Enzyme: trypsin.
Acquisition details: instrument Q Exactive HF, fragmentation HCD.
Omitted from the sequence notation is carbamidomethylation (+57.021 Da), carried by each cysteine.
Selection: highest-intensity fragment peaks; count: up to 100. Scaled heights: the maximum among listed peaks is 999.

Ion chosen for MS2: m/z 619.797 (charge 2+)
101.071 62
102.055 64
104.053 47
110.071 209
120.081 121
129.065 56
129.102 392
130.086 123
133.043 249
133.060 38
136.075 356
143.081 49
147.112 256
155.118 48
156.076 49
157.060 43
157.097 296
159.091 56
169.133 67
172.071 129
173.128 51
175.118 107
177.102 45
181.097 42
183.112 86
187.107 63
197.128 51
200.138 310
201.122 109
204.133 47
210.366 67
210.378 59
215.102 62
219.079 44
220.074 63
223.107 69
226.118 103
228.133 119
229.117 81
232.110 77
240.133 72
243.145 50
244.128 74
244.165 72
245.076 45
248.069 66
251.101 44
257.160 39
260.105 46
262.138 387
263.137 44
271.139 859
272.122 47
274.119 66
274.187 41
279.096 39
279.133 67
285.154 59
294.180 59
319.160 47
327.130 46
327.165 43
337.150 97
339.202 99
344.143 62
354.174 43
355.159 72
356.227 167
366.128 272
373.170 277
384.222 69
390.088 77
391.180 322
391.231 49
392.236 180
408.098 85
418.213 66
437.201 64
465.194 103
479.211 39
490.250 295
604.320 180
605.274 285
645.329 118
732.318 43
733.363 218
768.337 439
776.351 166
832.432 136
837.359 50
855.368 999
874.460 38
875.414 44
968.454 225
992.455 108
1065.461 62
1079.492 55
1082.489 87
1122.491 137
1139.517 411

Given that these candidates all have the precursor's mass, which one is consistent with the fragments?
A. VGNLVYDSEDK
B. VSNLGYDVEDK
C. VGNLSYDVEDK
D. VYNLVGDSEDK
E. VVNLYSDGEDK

Option C. The b and y ions that match come to 10 for A, 8 for B, 13 for C, 5 for D and 4 for E.

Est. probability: 99%
Peak identities: 102.055 -> imm. E | 129.102 -> a2 | 130.086 -> y1-17 | 136.075 -> imm. Y | 147.112 -> y1 | 157.097 -> b2 | 172.071 -> internal GN | 173.128 -> internal LS-28 | 183.112 -> internal LS-18 | 187.107 -> internal DV-28 | 200.138 -> internal NL-28 | 201.122 -> internal LS | 215.102 -> internal DV | 223.107 -> internal SY-28 | 228.133 -> internal NL | 229.117 -> internal VE | 243.145 -> a3 | 244.128 -> y2-18 | 245.076 -> internal ED | 251.101 -> internal SY | 262.138 -> y2 | 271.139 -> b3 | 279.096 -> internal YD | 285.154 -> internal GNL | 344.143 -> internal DVE | 356.227 -> a4 | 366.128 -> internal SYD | 373.170 -> y3-18 | 384.222 -> b4 | 391.180 -> y3 | 465.194 -> internal SYDV | 479.211 -> internal LSYD | 490.250 -> y4 | 605.274 -> y5 | 732.318 -> b7-17 | 768.337 -> y6 | 837.359 -> y7-18 | 855.368 -> y7 | 968.454 -> y8 | 1065.461 -> y9-17 | 1082.489 -> y9 | 1122.491 -> y10-17 | 1139.517 -> y10